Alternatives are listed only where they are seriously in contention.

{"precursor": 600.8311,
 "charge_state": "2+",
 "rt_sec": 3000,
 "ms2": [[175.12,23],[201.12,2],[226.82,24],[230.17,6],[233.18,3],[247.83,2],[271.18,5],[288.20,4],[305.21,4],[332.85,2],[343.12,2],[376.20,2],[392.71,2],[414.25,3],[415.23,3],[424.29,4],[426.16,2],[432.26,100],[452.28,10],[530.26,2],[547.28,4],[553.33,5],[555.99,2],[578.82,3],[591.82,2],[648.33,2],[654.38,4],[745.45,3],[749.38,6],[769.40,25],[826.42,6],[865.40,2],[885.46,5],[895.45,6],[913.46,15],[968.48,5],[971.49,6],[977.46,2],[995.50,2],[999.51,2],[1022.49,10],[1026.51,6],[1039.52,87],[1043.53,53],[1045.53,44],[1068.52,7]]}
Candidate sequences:
1. (+304.21)-FTTDGSIR (confidence 99%)
PTMs: a TMTpro tag on the N-terminus
Chemical formula: C46[13C]7H86N12[15N]2O17
Calculated mass: 1199.6471 Da
Error: +0.5 ppm
Matched intensity: 46%
Measured neutral mass: 1199.648 Da
Residues the ladder does not order: none
Fragment matches: [(175.12, "y1"), (201.12, "SI internal"), (271.18, "y2-NH3"), (288.20, "y2"), (305.21, "cleaved tag"), (414.25, "y4-H2O"), (415.23, "y4-NH3"), (424.29, "a1"), (432.26, "y4"), (452.28, "b1"), (530.26, "y5-NH3"), (547.28, "y5"), (553.33, "b2"), (591.82, "p-H2O 2+"), (648.33, "y6"), (654.38, "b3"), (749.38, "y7"), (769.40, "b4"), (826.42, "b5"), (885.46, "a6"), (895.45, "b6-H2O"), (913.46, "b6")]

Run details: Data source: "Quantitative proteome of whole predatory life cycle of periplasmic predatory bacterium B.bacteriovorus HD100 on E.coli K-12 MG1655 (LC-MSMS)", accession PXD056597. In terms of species, the sample is from Bdellovibrio bacteriovorus HD100. Recorded for this sample: strain: HD100 and K-12 MG1655; material: cell pellet; genotype: wild type; medium: Ca/HEPES buffer. The digest was prepared with trypsin. The experiment used Orbitrap Fusion Lumos as its mass spectrometer.